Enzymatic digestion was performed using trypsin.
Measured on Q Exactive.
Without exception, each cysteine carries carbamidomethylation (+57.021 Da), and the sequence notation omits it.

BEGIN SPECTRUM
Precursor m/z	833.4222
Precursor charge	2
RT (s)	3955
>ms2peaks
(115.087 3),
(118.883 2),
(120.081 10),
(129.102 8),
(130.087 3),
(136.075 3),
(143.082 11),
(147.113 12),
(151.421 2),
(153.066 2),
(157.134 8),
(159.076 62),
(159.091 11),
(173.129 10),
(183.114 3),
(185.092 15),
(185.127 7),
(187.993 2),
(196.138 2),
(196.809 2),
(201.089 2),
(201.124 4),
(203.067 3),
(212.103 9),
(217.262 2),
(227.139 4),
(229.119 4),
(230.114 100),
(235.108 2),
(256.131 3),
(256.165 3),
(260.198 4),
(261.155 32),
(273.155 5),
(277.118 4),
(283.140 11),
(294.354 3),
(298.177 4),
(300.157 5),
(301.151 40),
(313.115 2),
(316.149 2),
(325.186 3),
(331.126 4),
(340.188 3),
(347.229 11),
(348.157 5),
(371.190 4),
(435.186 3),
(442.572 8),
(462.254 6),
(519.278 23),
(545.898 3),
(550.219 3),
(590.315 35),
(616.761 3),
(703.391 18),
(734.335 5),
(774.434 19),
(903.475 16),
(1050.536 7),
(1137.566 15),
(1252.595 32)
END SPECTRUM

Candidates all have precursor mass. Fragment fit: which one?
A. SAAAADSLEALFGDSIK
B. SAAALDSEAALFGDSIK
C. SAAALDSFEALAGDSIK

Answer: C
Matched b and y ions by option: 9 for A, 11 for B and 15 for C.

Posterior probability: 0.99
Ion assignments: 115.087 = int AA-CO | 120.081 = imm(F) | 129.102 = y1-H2O | 130.087 = y1-NH3 | 143.082 = int AA | 147.113 = y1 | 157.134 = int AL-CO | 159.076 = b2 | 173.129 = int SI-CO | 183.114 = int SI-H2O | 185.127 = int AL | 201.089 = int EA | 201.124 = int SI | 203.067 = int DS | 212.103 = b3-H2O | 229.119 = int LD | 230.114 = b3 | 235.108 = int SF | 256.165 = int AAL | 260.198 = y2 | 273.155 = a4 | 277.118 = int FE | 283.140 = b4-H2O | 300.157 = int ALD | 301.151 = b4 | 316.149 = int LDS | 331.126 = int AGDS | 347.229 = y3 | 348.157 = int FEA | 371.190 = int AALD | 435.186 = int SFEA | 462.254 = y4 | 519.278 = y5 | 590.315 = y6 | 703.391 = y7 | 774.434 = y8 | 903.475 = y9 | 1050.536 = y10 | 1137.566 = y11 | 1252.595 = y12